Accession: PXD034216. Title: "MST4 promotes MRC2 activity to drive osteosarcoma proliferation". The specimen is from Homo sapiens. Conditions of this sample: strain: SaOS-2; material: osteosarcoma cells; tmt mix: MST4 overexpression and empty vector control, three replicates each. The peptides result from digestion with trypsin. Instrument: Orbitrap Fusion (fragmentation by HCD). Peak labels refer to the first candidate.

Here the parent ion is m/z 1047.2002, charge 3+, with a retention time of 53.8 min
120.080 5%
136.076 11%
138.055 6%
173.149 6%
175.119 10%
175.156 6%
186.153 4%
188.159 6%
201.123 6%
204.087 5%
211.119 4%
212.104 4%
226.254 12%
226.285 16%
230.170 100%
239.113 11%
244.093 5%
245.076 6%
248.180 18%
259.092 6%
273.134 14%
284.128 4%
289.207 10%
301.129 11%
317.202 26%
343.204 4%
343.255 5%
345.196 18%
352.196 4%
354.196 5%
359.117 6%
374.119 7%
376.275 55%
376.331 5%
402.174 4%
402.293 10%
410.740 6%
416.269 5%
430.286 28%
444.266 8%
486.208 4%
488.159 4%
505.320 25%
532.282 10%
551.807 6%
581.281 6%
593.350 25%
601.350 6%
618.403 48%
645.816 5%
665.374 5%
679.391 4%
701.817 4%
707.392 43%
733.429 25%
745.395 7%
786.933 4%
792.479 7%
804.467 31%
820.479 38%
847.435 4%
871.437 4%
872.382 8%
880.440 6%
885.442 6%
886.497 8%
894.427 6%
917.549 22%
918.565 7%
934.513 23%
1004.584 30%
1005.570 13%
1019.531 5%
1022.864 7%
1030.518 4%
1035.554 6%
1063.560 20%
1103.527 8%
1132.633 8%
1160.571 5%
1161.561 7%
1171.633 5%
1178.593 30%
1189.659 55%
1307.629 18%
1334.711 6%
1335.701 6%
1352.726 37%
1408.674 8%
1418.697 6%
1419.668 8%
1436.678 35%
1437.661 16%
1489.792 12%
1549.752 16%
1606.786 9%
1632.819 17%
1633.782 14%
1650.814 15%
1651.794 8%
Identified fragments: y1 at 376.275, y2 at 505.320, y3 at 618.403, y4 at 733.429, y5 at 804.467, y6 at 917.549, y7 at 1004.584, y8 at 1132.633, y9 at 1189.659, y10 at 1352.726, y11 at 1489.792, y11++ at 745.395, y17++ at 1103.527, y18++ at 1160.571, b1 at 317.202, b2 at 430.286, b3 at 593.350, b4 at 707.392, b5 at 820.479, b6 at 934.513, b7 at 1063.560, b8 at 1178.593, b9 at 1307.629, b10 at 1436.678, b11 at 1549.752, b12 at 1650.814, b13++ at 894.427, y10-H2O at 1334.711, y10-NH3 at 1335.701, b8-NH3 at 1161.561, b12-NH3 at 1633.782, a1 at 289.207, a2 at 402.293, a5 at 792.479, a10 at 1408.674, internal SL at 201.123, internal TH-CO at 211.119, internal TH at 239.113, internal NE at 244.093, internal ED at 245.076, internal EE at 259.092, internal HY-CO at 273.134, internal HY at 301.129, internal LTH at 352.196, internal NED at 359.117, internal EDE at 374.119, internal THY at 402.174, internal HYGQ at 486.208, internal NEDE at 488.159, Imm-Y at 136.076, intact tag at 230.170
Top candidate: [+229.1629]-SIYNLNEDEELTHYGQSLADIEK[+229.1629] (prob. 0.99)
PTMs: a TMT 6/10/11-plex tag on the N-terminus and a TMT 6/10/11-plex tag on K23
Chemical formula: C132[13C]8H217N31[15N]2O48
Calculated monoisotopic mass: 3138.5763 Da
Intensity explained: 73%
Backbone bonds with an ion: 22 of 22
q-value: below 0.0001
Order taken from the database: none